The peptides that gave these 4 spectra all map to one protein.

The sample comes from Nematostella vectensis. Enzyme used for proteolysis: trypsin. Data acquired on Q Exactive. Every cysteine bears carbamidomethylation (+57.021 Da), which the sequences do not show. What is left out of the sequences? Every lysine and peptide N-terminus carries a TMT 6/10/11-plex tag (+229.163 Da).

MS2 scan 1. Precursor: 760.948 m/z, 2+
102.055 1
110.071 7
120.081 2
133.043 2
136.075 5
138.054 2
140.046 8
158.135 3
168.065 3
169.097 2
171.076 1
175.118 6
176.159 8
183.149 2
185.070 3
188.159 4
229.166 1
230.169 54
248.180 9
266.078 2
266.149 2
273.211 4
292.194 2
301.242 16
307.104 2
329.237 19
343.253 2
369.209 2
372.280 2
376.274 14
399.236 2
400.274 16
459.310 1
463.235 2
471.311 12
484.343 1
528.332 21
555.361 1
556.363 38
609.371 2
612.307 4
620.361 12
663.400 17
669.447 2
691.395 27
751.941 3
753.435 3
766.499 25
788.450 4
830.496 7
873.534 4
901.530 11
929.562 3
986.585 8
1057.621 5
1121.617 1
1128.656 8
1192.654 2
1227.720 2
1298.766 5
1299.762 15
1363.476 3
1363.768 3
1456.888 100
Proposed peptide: VAAGYPLPM[+15.9949]K
Est. probability: 99%
Annotated peaks:
136.08,immonium Y
230.17,intact tag
301.24,a1
329.24,b1
372.28,a2
376.27,y1
400.27,b2
459.31,y2-CH4SO
471.31,b3
528.33,b4
556.36,y3-CH4SO
620.36,y3
663.40,a5
669.45,y4-CH4SO
691.40,b5
751.94,prec-H2O++
766.50,y5-CH4SO
788.45,b6
830.50,y5
873.53,a7
901.53,b7
929.56,y6-CH4SO
986.59,y7-CH4SO
1057.62,y8-CH4SO
1121.62,y8
1128.66,y9-CH4SO
1192.65,y9

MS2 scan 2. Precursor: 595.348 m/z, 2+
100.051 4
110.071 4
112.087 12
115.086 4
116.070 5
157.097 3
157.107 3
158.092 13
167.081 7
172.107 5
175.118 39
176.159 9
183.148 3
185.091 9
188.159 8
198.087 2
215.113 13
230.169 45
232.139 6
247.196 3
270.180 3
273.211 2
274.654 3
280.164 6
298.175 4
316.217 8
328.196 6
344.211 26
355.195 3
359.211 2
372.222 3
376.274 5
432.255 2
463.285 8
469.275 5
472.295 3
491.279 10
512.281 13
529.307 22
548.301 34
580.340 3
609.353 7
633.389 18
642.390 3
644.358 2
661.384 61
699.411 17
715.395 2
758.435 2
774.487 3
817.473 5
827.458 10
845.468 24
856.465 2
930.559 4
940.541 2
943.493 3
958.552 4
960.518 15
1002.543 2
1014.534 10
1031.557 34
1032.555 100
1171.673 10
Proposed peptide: NFGLPSIGR
Est. probability: 99%
Annotated peaks:
112.09,immonium R-NH3
157.10,PS-CO internal
157.11,y1-H2O
158.09,y1-NH3
167.08,PS-H2O internal
175.12,y1
185.09,PS internal
215.11,y2-NH3
230.17,intact tag
232.14,y2
280.16,LPS-H2O internal
298.18,LPS internal
316.22,a1
328.20,y3-NH3
344.21,b1
355.20,GLPS internal
432.26,y4
463.29,a2
491.28,b2
512.28,y5-NH3
529.31,y5
548.30,b3
633.39,a4
642.39,y6
644.36,b4-NH3
661.38,b4
699.41,y7
758.44,b5
817.47,a6
827.46,b6-H2O
845.47,b6
930.56,a7
940.54,b7-H2O
958.55,b7

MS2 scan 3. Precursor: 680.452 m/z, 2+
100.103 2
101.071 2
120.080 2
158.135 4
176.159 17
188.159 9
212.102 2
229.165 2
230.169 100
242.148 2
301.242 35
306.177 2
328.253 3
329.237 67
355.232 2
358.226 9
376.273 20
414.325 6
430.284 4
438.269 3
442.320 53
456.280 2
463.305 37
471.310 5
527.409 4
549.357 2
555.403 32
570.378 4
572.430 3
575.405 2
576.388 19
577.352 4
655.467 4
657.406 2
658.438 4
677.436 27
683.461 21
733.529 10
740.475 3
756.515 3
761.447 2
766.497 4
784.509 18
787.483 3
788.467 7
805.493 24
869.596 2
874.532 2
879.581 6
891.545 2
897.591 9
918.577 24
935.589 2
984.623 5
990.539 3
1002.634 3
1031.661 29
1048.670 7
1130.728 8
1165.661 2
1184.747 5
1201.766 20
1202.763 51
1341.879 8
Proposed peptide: VLLQTISK
Est. probability: 99%
Annotated peaks:
101.07,immonium Q
230.17,intact tag
242.15,LQ internal
301.24,a1
329.24,b1
355.23,LLQ internal
376.27,y1
414.33,a2
442.32,b2
456.28,LLQT internal
463.31,y2
527.41,a3
555.40,b3
576.39,y3
655.47,a4
677.44,y4
683.46,b4
756.52,a5
766.50,b5-H2O
784.51,b5
787.48,y5-H2O
788.47,y5-NH3
805.49,y5
869.60,a6
879.58,b6-H2O
897.59,b6
918.58,y6
984.62,b7
1031.66,y7

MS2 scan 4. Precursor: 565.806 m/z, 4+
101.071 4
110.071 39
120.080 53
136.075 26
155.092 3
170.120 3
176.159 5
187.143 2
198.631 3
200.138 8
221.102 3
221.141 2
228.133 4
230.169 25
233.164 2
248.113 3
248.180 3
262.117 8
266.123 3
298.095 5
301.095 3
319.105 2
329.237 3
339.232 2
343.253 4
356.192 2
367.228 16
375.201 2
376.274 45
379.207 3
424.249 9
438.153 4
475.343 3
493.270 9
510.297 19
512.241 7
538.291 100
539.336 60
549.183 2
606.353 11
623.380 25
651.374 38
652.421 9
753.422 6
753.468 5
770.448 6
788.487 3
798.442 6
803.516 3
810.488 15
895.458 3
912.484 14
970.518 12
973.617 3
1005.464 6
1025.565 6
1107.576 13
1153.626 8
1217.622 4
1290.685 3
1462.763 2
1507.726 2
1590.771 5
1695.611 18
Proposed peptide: HGNLFNIQHCGTIYK
Est. probability: 99%
Annotated peaks:
101.07,immonium Q
110.07,immonium H
120.08,immonium F
136.08,immonium Y
200.14,NL-CO internal
228.13,NL internal
230.17,intact tag
262.12,FN internal
266.12,QH internal
298.10,HC internal
301.10,CGT-H2O internal
319.11,CGT internal
339.23,a1
356.19,NIQ internal
367.23,b1
375.20,NLF internal
376.27,y1
379.21,IQH internal
424.25,b2
510.30,a3
538.29,b3
539.34,y2
623.38,a4
651.37,b4
652.42,y3
753.47,y4
770.45,a5
798.44,b5
810.49,y5
895.46,b6-NH3
912.48,b6
970.52,y6
1025.57,b7
1107.58,y7
1153.63,b8
1217.62,y8-H2O
1290.69,b9
1462.76,y10
1507.73,b11
1590.77,b12-H2O

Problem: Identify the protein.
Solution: Propionyl-CoA carboxylase alpha chain, mitochondrial (NEMVEDRAFT_v1g171935, A7SLP5).

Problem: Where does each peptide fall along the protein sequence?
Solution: VAAGYPLPMK (351-360), NFGLPSIGR (383-391), VLLQTISK (590-597), HGNLFNIQHCGTIYK (598-612).

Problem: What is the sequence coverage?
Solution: The sequence coverage is 42 of 710 residues, equal to 6%.